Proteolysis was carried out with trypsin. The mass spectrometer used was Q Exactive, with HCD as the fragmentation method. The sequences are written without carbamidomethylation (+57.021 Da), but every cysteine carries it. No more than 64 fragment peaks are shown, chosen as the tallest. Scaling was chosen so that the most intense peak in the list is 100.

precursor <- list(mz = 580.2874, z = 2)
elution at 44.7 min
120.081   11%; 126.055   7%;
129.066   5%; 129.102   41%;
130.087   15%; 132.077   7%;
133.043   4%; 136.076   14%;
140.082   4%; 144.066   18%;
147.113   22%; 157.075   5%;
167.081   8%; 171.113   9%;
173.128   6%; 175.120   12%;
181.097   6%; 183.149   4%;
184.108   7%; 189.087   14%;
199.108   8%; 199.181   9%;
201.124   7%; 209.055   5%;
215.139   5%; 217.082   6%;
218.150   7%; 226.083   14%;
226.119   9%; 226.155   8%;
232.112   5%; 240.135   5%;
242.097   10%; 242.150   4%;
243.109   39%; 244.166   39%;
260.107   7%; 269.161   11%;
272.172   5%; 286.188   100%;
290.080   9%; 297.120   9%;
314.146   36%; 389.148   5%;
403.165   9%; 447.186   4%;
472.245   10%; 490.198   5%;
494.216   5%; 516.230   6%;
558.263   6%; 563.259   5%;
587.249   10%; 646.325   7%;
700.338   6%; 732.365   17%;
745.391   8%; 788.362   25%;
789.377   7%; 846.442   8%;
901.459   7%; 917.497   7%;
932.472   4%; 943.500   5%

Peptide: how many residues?
Length: 10 residues.

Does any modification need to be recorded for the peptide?
No reportable modification.

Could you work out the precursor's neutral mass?
Neutral mass: 1158.560 Da; formula: (m/z − 1.00728) × 2.

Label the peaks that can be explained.
147.113: y1; 244.166: y2; 646.325: y5; 745.391: y6; 846.442: y7; 943.500: y8; 472.245: y8(2+); 217.082: b2; 129.102: y1-H2O; 130.087: y1-NH3; 226.155: y2-H2O; 189.087: a2; 133.043: immonium C(cam)

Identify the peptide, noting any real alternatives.
1) DTPTVCEIPK (99%)

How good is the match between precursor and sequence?
The error is +1.0 ppm, given a calculated m/z of 580.2868.